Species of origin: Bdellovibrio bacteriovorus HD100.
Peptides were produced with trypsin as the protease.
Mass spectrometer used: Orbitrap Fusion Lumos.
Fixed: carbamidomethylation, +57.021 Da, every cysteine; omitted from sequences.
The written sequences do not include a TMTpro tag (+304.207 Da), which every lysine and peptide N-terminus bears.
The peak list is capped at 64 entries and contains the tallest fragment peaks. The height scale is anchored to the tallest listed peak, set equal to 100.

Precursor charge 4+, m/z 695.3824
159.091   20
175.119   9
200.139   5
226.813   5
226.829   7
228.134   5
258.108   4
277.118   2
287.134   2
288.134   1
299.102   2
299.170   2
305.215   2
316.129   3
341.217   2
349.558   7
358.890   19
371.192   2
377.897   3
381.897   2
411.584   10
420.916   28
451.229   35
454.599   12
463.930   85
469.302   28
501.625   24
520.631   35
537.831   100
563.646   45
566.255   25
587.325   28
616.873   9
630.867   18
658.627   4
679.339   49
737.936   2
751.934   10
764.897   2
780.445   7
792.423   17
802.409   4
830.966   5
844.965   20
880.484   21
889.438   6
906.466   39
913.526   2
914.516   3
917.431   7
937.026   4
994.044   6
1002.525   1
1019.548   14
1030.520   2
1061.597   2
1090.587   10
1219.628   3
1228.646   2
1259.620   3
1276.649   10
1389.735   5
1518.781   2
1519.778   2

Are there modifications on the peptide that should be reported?
The answer is no.

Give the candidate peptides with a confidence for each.
AKEHWELGEALNIIDFER
Estimated probability: 99%

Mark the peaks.
159.091 immonium W, 175.119 y1, 200.139 LN-CO internal, 228.134 LN internal, 258.108 GEA internal, 277.118 FE internal, 287.134 y2-NH3, 288.134 WE-CO internal, 299.170 ALN internal, 305.215 tag ion, 316.129 WE internal, 341.217 LNI internal, 358.890 b4+++, 371.192 LGEA internal, 420.916 b5+++, 451.229 y3, 463.930 b6+++, 469.302 b3++, 501.625 b7+++, 520.631 b8+++, 537.831 b4++, 563.646 b9+++, 566.255 y4, 587.325 b10+++, 630.867 b5++, 679.339 y5, 751.934 b7++, 780.445 b8++, 792.423 y6, 844.965 b9++, 880.484 b10++, 889.438 y7-NH3, 906.466 y7, 937.026 b11++, 994.044 b12++, 1002.525 y8-NH3, 1019.548 y8, 1090.587 y9, 1219.628 y10, 1259.620 y11-NH3, 1276.649 y11, 1389.735 y12, 1518.781 y13, 1519.778 y13 M+1

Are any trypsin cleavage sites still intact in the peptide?
Yes; the enzyme missed 1, after K2.

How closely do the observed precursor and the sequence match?
Using the theoretical m/z of 695.3822, one obtains an error of +0.3 ppm.